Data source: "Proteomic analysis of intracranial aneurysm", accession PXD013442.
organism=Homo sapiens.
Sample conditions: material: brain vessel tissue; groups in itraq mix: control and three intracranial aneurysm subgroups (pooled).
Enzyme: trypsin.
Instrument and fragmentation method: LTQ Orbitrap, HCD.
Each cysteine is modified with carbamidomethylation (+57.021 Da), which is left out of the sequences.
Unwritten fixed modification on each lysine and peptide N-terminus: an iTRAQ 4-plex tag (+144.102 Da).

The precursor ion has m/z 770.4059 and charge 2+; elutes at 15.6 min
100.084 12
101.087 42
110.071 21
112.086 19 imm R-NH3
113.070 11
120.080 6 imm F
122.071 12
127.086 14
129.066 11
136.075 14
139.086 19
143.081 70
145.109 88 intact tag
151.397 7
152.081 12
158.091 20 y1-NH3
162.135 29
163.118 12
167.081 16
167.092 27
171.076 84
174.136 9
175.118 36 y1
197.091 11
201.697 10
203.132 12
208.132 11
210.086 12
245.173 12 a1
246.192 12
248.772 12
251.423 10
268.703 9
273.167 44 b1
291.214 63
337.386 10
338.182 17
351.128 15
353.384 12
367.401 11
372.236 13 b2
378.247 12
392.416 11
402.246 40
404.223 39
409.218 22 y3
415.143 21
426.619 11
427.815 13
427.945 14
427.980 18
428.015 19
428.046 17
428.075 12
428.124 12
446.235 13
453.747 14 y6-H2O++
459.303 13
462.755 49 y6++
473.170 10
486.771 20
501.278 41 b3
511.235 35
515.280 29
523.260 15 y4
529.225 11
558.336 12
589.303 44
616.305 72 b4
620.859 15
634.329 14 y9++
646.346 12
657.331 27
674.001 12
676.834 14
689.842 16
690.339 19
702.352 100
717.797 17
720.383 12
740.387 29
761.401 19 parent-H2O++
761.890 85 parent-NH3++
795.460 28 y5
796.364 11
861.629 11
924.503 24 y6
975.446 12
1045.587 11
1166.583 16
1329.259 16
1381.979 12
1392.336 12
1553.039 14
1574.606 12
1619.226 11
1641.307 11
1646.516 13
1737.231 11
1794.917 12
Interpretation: QVEDEKNSFR
Posterior probability: 99%
Could also be: none close
PTMs: only the fixed ones; Monoisotopic mass: 1538.7933 Da; Error: +2.6 ppm; Backbone bonds with an ion: 8 of 9; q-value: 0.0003; Protein: Myosin-9 (MYH9, P35579); Protein's organism: Homo sapiens; Residues the ladder does not order: S8-F9